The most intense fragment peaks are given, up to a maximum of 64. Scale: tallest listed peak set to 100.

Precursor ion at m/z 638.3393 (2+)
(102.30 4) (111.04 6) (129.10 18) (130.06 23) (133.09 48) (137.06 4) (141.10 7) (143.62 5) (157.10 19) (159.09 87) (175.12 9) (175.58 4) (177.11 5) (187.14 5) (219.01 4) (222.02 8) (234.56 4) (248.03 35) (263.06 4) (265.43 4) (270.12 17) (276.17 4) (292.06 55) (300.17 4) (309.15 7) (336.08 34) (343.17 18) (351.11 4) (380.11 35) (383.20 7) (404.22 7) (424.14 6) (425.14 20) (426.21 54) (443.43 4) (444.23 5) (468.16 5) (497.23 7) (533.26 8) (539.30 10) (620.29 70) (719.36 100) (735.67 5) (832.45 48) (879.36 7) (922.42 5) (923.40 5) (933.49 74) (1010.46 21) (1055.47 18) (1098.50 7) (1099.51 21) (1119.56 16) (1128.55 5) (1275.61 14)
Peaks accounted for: y1 = 175.12; y2 = 276.17; y3 = 404.22; y4 = 533.26; y5 = 620.29; y6 = 719.36; y7 = 832.45; y8 = 933.49; y9 = 1119.56; b1 = 157.10; b2 = 343.17; b3 = 444.23; b3-18 = 426.21; b4-18 = 539.30; a1 = 129.10; W immonium = 159.09
Likeliest peptide: [Carbamyl]-LWTLVSEQTR 90%
Precursor error: +1.7 ppm
Protein match: Large ribosomal subunit protein uL15 (RPL27A, P46776)
Position in protein: 78-87
Order taken from the database: none

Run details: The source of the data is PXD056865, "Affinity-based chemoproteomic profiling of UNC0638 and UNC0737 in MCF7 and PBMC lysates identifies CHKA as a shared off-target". Organism of origin: Homo sapiens. Sample conditions: strain: peripheral blood mononuclear cells; material: whole cell lysate; extract: affinity pull-down on immobilised UNC0965 (biotinylated UNC0638). enzyme=trypsin. Acquisition was done on Q Exactive. Charge deconvolution was applied to those fragments whose charge was readable.